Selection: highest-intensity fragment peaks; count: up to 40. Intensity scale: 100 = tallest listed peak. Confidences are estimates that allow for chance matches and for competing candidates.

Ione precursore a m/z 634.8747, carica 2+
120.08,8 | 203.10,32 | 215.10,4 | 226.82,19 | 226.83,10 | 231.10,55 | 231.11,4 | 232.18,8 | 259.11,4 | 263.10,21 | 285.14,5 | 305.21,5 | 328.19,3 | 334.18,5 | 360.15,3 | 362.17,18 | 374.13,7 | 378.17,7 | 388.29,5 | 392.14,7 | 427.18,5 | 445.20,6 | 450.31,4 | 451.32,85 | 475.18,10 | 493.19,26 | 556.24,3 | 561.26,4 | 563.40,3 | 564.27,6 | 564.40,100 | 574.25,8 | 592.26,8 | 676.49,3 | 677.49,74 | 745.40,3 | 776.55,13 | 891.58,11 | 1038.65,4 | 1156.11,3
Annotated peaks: 451.32 is y1 +K[+304.2071], 564.40 is y2 +L, 677.49 is y3 +I, 776.55 is y4 +V, 891.58 is y5 +D, 1038.65 is y6 +F, 231.10 is b2 +TE, 378.17 is b3 +F, 493.19 is b4 +D, 592.26 is b5 +V, 360.15 is b3-H2O, 475.18 is b4-H2O, 574.25 is b5-H2O, 203.10 is a2, 564.27 is a5, 215.10 is internal DV, 263.10 is internal FD, 328.19 is internal DVI, 362.17 is internal FDV, 374.13 is internal EFD-H2O, 392.14 is internal EFD, 120.08 is immonium F, 305.21 is whole tag
Candidate: TEFDVILK[+304.2071], probability 99%
Theoretical neutral mass: 1267.7348 Da | Bond coverage: 6 of 7 | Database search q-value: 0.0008

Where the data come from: Digested with trypsin. The instrument in this experiment was Orbitrap Fusion Lumos.